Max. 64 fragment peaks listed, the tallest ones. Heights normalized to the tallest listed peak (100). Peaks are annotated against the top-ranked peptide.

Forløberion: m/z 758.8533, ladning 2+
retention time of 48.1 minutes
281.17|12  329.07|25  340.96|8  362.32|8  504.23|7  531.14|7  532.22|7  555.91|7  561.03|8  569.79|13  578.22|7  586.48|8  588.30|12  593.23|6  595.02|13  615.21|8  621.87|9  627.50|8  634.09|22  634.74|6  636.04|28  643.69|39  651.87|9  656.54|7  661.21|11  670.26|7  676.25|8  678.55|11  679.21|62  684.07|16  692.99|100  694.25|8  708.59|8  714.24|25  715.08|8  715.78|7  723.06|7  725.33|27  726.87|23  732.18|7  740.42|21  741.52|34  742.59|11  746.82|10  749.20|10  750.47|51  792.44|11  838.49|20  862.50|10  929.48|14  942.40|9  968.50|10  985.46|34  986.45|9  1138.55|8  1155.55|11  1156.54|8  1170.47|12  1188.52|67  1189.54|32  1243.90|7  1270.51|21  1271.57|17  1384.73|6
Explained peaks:
- 329.07: y3 +PVN
- 588.30: y6 +SGD
- 725.33: y7 +H
- 838.49: y8 +I
- 985.46: y9 +M(ox)
- 1155.55: y11 +GL
- 578.22: y11++
- 1270.51: y12 +D
- 636.04: y12++
- 362.32: b3 +FVD
- 532.22: b5 +GL
- 679.21: b6 +M(ox)
- 792.44: b7 +I
- 929.48: b8 +H
- 1188.52: b11 +SGD
- 595.02: b11++
- 643.69: b12++ +P
- 1384.73: b13 +V
- 692.99: b13++
- 968.50: y9-NH3
- 1138.55: y11-NH3
- 661.21: b6-H2O
- 1170.47: b11-H2O
- 504.23: a5
- 986.45: y9 iso1
- 1156.54: y11 iso1
- 1189.54: b11 iso1
- 1271.57: y12 iso1
Best match: FVDGLM(ox)IHSGDPVN [0.99]
Modified residues: oxidation on M6; Monoisotopic mass: 1515.7028 Da; Precursor error: -7.1 ppm; Explained intensity: 59%; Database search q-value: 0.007; Protein match: Small ribosomal subunit protein uS3 (RPS3, P23396); Location: 152-165; Taxon: Homo sapiens; Termini: one end was not made by the enzyme; Order taken from the database: F1-V2, G4-L5, S9-D11

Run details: The sample under study is from Homo sapiens. Enzyme used for proteolysis: trypsin. Mass spectrometer LTQ Orbitrap Velos, fragmentation CID. Fragment tolerance: 0.5 m/z.